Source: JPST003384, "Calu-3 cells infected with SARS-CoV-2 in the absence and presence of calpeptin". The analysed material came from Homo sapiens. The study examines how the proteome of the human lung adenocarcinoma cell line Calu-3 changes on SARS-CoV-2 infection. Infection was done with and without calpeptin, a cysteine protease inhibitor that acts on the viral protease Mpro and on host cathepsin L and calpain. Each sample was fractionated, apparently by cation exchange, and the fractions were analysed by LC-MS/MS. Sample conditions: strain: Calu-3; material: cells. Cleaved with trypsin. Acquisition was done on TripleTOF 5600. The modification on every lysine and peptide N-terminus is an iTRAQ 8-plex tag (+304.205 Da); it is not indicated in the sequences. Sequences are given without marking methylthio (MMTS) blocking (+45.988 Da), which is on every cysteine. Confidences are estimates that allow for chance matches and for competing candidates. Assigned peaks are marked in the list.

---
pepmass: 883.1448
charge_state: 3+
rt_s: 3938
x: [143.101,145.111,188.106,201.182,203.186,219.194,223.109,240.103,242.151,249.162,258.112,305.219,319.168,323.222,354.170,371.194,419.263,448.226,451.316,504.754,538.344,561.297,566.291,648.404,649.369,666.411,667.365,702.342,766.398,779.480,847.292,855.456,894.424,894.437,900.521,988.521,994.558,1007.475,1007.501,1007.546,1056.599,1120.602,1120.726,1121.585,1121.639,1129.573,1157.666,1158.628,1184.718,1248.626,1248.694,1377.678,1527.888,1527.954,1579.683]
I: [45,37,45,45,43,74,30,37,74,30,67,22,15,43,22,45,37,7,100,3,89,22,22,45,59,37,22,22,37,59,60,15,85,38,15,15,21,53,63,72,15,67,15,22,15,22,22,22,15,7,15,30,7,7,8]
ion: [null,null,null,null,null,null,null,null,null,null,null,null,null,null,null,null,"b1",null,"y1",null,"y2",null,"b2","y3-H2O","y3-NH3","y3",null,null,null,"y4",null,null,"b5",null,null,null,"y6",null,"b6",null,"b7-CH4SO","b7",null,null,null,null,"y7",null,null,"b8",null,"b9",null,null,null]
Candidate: NM[Oxidation]AEQIIQEIYSQIQSK
Certainty: confident, 99%
Close rivals: -
Molecular formula: C101[13C]14H191N29[15N]2O37S
Theoretical neutral mass: 2646.4148 Da
Precursor error: -0.9 ppm
Cleavages seen: 13 of 16
Protein match: Transketolase (TKT, P29401)
Residues: 265-281